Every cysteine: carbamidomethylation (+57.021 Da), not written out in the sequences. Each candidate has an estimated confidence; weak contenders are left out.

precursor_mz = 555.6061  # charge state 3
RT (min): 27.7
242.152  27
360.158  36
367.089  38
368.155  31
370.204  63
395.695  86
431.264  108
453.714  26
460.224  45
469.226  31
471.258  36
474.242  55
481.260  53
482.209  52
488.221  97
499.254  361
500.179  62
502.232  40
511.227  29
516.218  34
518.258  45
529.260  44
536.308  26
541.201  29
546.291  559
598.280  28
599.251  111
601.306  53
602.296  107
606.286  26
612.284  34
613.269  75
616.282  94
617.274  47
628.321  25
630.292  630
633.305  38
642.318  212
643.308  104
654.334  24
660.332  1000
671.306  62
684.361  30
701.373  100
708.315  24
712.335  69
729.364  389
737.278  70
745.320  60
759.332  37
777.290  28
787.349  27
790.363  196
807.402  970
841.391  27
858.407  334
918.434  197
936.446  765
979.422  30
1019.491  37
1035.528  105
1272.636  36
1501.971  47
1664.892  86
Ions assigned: b2 at 242.152, internal EMV at 360.158, y7-NH3^2 at 395.695, y4 at 431.264, a5 at 471.258, b5 at 499.254, y9^2 at 518.258, y5-NH3 at 529.260, y5 at 546.291, a6 at 602.296, b6-H2O at 612.284, b6-NH3 at 613.269, b6 at 630.292, y6-NH3 at 643.308, y6 at 660.332, a7 at 701.373, y13^2 at 712.335, b7 at 729.364, y7 at 807.402, b8-NH3 at 841.391, b8 at 858.407, y8-H2O at 918.434, y8 at 936.446, y9 at 1035.528
Shortlist:
1) IQAGEMVEFNN[+0.9840]GNIK: 95%
Elemental formula: C71H113N19O25S; Precursor error: +5.3 ppm; Intensity explained: 74%; Cleavages seen: 8 of 14; Species: Phytophthora nicotianae; Order not shown by the fragments: I1-Q2, A3-E5, G12-K15

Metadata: The sample analysed here came from Phytophthora nicotianae. Recorded for this sample: material: zoospore flagella membrane fraction; time: zoospore stage; medium: V8 liquid medium, then 2% water agar for 7 days, zoospores released in water; extract: membrane-enriched (Mem-PER), SDS-PAGE gel band in-gel tryptic digest. The sample was digested using trypsin. The spectra were recorded on timsTOF Pro.